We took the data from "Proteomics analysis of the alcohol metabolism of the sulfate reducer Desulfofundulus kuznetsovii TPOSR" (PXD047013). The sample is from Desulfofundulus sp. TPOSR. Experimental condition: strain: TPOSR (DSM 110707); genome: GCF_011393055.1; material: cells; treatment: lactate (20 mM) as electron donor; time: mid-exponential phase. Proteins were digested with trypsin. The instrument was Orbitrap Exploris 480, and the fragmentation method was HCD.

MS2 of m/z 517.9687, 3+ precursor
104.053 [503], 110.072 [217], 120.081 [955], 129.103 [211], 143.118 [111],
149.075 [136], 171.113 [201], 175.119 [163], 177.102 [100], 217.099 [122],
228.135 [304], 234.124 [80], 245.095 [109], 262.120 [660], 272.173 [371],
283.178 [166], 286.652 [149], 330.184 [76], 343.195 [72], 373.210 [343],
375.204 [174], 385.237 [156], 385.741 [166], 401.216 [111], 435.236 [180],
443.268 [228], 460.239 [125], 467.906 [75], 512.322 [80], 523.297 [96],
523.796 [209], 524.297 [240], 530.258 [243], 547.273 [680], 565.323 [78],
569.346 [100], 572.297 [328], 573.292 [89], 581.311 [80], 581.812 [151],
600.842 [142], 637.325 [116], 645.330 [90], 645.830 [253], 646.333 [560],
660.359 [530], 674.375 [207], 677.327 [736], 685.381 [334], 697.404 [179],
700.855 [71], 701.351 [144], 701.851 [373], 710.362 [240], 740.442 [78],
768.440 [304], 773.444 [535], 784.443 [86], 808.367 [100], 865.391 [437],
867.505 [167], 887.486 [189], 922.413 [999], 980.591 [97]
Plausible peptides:
1. RLEIGQAVLHYPR	90%
Formula: C70H114N22O18
Monoisotopic mass: 1550.8681 Da
Error: +10.4 ppm
Explained intensity: 19%
Bonds covered: 9 of 12
Observed mass: 1550.884 Da
Peak annotations:
272.173,y2
685.381,y5
572.297,y4
768.440,b7
110.072,imm H
435.236,y3
697.404,b6
867.505,b8
175.119,y1
286.652,y4 2+
569.346,b5
980.591,b9
784.443,y6
512.322,b4
740.442,a7
343.195,y5 2+
Further peaks fit a co-eluting peptide: LGGMFEEPR (2+, m/z 518.25): b2 171.113, b3 228.135, y3 401.216, y4 530.258, y5 677.327, y6 808.367, y7 865.391, y8 922.413